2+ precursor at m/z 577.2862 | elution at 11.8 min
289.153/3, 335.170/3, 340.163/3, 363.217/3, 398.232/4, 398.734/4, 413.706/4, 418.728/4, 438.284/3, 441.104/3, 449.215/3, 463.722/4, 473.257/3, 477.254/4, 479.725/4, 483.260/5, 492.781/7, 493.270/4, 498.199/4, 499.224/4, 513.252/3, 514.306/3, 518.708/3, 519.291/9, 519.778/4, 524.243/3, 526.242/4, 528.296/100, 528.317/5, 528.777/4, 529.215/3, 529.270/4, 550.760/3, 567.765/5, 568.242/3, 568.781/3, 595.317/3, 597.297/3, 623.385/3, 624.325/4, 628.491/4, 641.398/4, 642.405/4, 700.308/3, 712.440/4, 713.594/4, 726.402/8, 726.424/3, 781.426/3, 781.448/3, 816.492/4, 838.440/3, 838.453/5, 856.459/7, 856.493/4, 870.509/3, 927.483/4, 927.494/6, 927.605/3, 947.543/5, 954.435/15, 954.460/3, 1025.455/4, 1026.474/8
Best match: KAGGSAALS[+79.9663]PSK (long shot); else KAGGSAALSPS[+79.9663]K (long shot)
The site of the modification is ambiguous.
Annotation, assuming the first:
y9 2+: 449.215
y4: 498.199
prec-H3PO4 2+: 528.296
prec-NH3 2+: 568.781
y10-H3PO4: 856.459
y11-H3PO4: 927.494
y10: 954.435
y11: 1025.455

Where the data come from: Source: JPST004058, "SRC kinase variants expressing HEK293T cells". The material is from Homo sapiens. Conditions of this sample: strain: HEK293T; material: cell lysate; extract: TiO2 phosphopeptide enrichment. Protein digestion was performed with trypsin.